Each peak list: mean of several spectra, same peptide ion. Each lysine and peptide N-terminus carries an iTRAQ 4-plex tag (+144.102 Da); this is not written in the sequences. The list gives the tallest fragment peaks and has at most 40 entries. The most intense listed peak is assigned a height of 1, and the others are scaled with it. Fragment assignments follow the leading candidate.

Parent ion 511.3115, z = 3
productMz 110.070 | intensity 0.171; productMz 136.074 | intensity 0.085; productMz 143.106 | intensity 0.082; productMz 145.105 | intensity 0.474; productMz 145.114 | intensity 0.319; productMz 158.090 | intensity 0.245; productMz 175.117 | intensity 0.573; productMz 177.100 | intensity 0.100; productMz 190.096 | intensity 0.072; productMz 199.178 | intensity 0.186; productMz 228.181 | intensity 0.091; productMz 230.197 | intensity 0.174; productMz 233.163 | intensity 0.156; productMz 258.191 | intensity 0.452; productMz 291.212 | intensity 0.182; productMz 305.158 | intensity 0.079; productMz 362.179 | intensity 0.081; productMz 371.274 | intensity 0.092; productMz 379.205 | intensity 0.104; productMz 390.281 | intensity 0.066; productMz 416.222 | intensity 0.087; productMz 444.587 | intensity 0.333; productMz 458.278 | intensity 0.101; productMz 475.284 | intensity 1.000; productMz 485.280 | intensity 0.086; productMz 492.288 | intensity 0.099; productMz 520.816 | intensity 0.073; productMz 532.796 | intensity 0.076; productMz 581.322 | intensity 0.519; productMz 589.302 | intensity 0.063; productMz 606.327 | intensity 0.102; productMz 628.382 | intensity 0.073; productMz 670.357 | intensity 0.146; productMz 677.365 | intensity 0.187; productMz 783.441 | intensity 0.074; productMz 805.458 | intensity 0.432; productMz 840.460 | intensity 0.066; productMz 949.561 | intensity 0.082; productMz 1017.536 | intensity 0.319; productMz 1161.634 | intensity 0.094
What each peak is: 145.105 is tag ion, 158.090 is y1-NH3, 175.117 is y1, 230.197 is a1, 258.191 is b1, 305.158 is y2-NH3, 362.179 is y3-NH3, 371.274 is b2, 379.205 is y3, 458.278 is int(KAN), 475.284 is y7 2+, 485.280 is int(PDK), 492.288 is y4, 520.816 is b7 2+, 532.796 is y8 2+, 581.322 is y9 2+, 589.302 is y5-NH3, 606.327 is y5, 670.357 is int(PDKAN), 677.365 is y6, 783.441 is int(PDKANL), 949.561 is y7, 1161.634 is y9
Proposed peptide: LIPDKANLGFR
Assignment confidence: secure
Taxon: Arabidopsis thaliana

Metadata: Organism: Arabidopsis thaliana. Fragmentation used: HCD.